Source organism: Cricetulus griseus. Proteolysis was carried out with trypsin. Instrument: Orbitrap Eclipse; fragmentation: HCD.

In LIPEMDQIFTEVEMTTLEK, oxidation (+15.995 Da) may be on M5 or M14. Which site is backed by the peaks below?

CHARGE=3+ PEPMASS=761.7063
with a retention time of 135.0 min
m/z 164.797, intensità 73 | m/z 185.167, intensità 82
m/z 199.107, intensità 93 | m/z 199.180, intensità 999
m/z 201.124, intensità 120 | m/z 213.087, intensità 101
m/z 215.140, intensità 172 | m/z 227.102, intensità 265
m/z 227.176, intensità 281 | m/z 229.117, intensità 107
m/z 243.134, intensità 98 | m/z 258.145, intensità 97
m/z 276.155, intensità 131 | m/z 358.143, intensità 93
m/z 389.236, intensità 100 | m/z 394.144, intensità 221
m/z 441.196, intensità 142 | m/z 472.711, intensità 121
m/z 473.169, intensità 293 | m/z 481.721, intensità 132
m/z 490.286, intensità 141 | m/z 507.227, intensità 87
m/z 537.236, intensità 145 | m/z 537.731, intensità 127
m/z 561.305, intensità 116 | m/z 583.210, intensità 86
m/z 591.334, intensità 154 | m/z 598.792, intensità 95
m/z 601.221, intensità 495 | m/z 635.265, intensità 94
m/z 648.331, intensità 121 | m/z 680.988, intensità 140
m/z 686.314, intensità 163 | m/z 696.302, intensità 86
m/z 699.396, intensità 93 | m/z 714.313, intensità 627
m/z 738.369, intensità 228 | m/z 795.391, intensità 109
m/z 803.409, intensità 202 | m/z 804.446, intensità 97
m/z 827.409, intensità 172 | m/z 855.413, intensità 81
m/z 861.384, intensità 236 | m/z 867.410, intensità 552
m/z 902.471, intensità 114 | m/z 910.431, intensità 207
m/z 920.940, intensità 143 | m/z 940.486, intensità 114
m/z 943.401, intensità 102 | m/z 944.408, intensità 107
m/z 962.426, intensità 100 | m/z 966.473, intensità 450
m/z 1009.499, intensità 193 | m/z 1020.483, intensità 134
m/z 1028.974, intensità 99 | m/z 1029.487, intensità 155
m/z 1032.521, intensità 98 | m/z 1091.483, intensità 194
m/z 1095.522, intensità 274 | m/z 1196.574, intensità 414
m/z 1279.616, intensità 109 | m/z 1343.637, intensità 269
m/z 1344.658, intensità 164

Site = M14; peptide = LIPEMDQIFTEVEM[+15.9949]TTLEK. y7+ at 867.410, y8+ at 966.473 and y10+ at 1196.574 can be matched with the modification on M14, but not with it on M5.

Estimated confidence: high
Labelled peaks: {"y2+": 276.155, "y3+": 389.236, "y4+": 490.286, "y5+": 591.334, "y6+": 738.369, "y7+": 867.410, "y8+": 966.473, "y9+": 1095.522, "y10+": 1196.574, "y10++": 598.792, "y11+": 1343.637, "y17++": 1028.974, "b2+": 227.176, "b8+": 940.486, "y2-H2O+": 258.145, "y7-CH4SO+": 803.409, "a2+": 199.180, "internal-PE-CO": 199.107, "internal-EV-CO": 201.124, "internal-TL": 215.140, "internal-PE": 227.102, "internal-EV": 229.117, "internal-LE": 243.134, "internal-PEM": 358.143, "internal-PEMD": 473.169, "internal-PEMDQI": 714.313}
Probably mixed in: DMFLQPDLDSLVDFSTANQK, charge 3, m/z 762.03; its peaks: b3+ 394.144, b4+ 507.227, y6+ 648.331, y8+ 910.431, y9+ 1009.499